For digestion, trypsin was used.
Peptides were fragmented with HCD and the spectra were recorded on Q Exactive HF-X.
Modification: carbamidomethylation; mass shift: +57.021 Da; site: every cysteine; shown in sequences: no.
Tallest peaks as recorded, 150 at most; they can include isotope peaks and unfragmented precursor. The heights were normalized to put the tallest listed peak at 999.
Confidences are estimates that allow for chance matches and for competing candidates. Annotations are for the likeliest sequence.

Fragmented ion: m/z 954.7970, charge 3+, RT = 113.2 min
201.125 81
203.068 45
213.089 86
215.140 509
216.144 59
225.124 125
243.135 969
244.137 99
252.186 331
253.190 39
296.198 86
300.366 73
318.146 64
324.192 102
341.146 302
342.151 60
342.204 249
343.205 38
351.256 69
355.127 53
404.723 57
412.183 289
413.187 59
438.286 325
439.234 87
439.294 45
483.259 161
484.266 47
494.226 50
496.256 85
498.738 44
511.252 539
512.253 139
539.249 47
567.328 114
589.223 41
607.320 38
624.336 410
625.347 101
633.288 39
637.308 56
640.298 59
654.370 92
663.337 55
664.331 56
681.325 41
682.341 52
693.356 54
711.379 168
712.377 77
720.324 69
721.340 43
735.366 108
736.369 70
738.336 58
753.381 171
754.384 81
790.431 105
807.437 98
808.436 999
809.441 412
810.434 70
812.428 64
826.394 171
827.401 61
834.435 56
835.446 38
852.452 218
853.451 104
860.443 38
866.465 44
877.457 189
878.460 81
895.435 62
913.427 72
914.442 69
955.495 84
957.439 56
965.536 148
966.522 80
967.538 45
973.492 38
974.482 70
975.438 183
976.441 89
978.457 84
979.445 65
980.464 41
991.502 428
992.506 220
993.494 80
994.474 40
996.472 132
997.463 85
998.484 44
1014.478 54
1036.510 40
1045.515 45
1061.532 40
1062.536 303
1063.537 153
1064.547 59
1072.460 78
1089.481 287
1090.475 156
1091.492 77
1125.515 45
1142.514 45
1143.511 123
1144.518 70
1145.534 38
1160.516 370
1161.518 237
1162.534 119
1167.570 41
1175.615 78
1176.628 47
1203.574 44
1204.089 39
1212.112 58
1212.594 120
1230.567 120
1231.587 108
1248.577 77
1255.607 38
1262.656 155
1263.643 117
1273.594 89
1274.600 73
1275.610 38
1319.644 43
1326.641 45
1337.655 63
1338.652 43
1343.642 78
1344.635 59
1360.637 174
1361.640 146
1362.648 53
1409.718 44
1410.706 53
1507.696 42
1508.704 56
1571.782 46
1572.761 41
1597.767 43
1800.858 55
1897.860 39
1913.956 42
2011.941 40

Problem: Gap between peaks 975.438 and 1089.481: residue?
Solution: The separation is 114.043, consistent with asparagine (N) at residue mass 114.043.

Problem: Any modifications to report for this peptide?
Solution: Affirmative: phosphorylation on S19 and a SILAC label on K27.

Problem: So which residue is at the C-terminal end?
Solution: Lysine [K].

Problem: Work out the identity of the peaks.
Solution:
252.186 y2
351.256 y3
438.286 y4
567.328 y5
654.370 y6
711.379 y7
808.436 y8
404.723 y8^2
975.438 y9
1089.481 y10
1160.516 y11
1273.594 y12
637.308 y12^2
1360.637 y13
1507.696 y14
1897.860 y18
243.135 b2
342.204 b3
682.341 b6
753.381 b7
852.452 b8
965.536 b9
790.431 y8-18
877.457 y9-98
957.439 y9-18
439.234 y9-98^2
991.502 y10-98
1072.460 y10-17
496.256 y10-98^2
1062.536 y11-98
1142.514 y11-18
1175.615 y12-98
1255.607 y12-18
1262.656 y13-98
1409.718 y14-98
1203.574 y23-18^2
1212.112 y24-98^2
225.124 b2-18
324.192 b3-18
664.331 b6-18
735.366 b7-18
834.435 b8-18
1337.655 b13-18
1571.782 b15-18
1572.761 b15-17
215.140 a2
201.125 int. IS
203.068 int. SD
213.089 int. PD
341.146 int. PDQ
412.183 int. PDQA
511.252 int. PDQAV
624.336 int. PDQAVI
216.144 a2 M+1
244.137 b2 M+1
253.190 y2 M+1
342.151 int. PDQ M+1
343.205 b3 M+1
413.187 int. PDQA M+1
439.294 y4 M+1
512.253 int. PDQAV M+1
712.377 y7 M+1
736.369 b7-18 M+1
754.384 b7 M+1
809.441 y8 M+1
853.451 b8 M+1
878.460 y9-98 M+1
976.441 y9 M+1
992.506 y10-98 M+1
1063.537 y11-98 M+1
1064.547 y11-98 M+2
1090.475 y10 M+1
1161.518 y11 M+1
1176.628 y12-98 M+1
1274.600 y12 M+1
1275.610 y12 M+2
1338.652 b13-18 M+1
1361.640 y13 M+1
1362.648 y13 M+2
1508.704 y14 M+1

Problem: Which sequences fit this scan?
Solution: ELVPDQAVISDSTFSLANS(+79.97)PGSESVTK(+4.03) (very high)

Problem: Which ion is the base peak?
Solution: The ion y8 accounts for m/z 808.436: the last 8 residues (PGSESVTK), charge 1+.